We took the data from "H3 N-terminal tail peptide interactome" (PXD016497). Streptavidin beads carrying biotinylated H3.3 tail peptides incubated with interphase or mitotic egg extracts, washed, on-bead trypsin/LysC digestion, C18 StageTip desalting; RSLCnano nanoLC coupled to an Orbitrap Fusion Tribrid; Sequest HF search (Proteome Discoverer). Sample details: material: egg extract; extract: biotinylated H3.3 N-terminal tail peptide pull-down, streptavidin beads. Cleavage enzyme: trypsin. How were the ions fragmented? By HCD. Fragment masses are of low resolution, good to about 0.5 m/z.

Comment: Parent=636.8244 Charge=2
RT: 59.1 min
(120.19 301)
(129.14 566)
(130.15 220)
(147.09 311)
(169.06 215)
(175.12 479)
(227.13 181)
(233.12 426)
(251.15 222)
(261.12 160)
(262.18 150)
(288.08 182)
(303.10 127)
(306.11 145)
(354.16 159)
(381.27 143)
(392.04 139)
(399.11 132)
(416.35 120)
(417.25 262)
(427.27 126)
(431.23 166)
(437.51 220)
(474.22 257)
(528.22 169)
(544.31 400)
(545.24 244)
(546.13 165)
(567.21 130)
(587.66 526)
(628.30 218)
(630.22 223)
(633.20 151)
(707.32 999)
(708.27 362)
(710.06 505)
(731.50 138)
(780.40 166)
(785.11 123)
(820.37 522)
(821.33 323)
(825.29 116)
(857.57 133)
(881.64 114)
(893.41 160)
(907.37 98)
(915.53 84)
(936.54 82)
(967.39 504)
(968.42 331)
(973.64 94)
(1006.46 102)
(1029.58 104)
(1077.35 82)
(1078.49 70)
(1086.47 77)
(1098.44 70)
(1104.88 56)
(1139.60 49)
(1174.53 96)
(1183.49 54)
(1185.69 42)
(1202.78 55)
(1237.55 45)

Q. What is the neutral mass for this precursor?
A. 1271.634 Da, calculated as (m/z − 1.00728) × 2.

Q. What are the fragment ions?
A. 120.19 (immonium F) | 147.09 (a2) | 175.12 (y1 or b2) | 288.08 (b3-H2O) | 303.10 (y2) | 306.11 (b3) | 354.16 (y5²⁺) | 431.23 (y3) | 544.31 (y4) | 707.32 (y5) | 708.27 (y5+i) | 820.37 (y6) | 821.33 (y6+i) | 967.39 (y7) | 968.42 (y7+i) | 1185.69 (y9)

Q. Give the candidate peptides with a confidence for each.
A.
1) SSMFLYLQQR	0.99

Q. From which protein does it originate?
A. Protein AAR2 homolog (aar2.L, A0A8J0U523), residues 78 to 87.